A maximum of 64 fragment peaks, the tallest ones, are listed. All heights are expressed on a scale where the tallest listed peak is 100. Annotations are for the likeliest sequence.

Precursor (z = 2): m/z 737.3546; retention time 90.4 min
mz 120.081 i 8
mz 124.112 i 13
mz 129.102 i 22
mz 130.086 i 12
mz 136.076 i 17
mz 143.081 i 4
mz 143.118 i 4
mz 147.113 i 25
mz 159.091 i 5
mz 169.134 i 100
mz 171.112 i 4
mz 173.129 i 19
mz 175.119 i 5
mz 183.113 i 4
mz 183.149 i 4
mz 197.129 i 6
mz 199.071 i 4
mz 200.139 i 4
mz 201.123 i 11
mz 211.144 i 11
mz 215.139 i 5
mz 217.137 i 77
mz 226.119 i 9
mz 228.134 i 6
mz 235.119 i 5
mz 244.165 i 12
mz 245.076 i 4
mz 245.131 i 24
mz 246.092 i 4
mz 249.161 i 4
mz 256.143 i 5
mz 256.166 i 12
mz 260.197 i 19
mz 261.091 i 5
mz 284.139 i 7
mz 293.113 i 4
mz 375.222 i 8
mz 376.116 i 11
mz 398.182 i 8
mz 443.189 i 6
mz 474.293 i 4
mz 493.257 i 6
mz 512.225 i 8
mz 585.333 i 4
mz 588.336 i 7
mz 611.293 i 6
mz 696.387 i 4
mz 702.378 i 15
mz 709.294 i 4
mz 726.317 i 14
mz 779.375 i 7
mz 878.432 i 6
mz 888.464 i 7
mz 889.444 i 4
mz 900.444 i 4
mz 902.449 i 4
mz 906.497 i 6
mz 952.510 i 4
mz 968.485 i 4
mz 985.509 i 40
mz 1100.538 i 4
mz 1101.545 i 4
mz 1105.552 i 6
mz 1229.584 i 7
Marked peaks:
129.102,y1-H2O
130.086,y1-NH3
147.113,y1
159.091,immonium W
217.137,a2
245.131,b2
260.197,y2
375.222,y3
376.116,MED internal
398.182,PWN internal
443.189,NNVD internal
474.293,y4
493.257,y8^2
512.225,PWNN internal
588.336,y5
611.293,PWNNV internal
702.378,y6
726.317,PWNNVD internal
888.464,y7
968.485,y8-NH3
985.509,y8
1100.538,y9
1101.545,y9+i
1229.584,y10
Peptide call: LMEDPWNNVDIK
How sure: confident
Monoisotopic mass: 1472.6970 Da
Error: -1.6 ppm
Bonds covered: 10 of 11
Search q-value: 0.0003
Precursor neutral mass: 1472.695 Da
Residues whose order the peaks leave open: L1-M2

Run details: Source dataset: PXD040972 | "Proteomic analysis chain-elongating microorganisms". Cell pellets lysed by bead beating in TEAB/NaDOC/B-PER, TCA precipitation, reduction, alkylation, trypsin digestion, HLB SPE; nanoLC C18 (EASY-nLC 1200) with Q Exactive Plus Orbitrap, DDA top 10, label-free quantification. Experimental condition: organism: Clostridium kluyveri-dominated enrichment culture; material: cell pellet; medium: mineral medium. The protein sample was treated with trypsin for digestion. Tandem mass spectra were obtained by HCD.